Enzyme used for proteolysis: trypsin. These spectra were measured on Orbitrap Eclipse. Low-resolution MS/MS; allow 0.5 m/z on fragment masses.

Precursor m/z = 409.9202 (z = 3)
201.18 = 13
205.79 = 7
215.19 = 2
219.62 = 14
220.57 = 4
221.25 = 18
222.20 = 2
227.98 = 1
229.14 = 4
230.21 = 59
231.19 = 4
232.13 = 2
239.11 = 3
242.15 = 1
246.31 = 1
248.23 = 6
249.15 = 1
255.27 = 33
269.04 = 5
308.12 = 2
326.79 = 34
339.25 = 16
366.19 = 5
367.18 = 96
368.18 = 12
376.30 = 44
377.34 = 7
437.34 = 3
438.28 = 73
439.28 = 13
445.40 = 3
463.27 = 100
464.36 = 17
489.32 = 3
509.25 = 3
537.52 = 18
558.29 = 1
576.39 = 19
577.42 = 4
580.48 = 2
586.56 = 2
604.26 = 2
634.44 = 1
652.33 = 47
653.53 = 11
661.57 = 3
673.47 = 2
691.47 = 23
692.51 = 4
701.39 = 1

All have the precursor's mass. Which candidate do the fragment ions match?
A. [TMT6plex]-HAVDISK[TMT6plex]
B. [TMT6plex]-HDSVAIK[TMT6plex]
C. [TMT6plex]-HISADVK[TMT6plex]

Select A ([TMT6plex]-HAVDISK[TMT6plex]).

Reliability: 99%
What each peak is: 376.30 is y1; 463.27 is y2; 576.39 is y3; 691.47 is y4; 367.18 is b1; 438.28 is b2; 219.62 is b2^2; 652.33 is b4; 326.79 is b4^2; 445.40 is y2-18; 339.25 is a1; 509.25 is a3; 368.18 is b1+i; 377.34 is y1+i; 439.28 is b2+i; 464.36 is y2+i; 577.42 is y3+i; 653.53 is b4+i; 692.51 is y4+i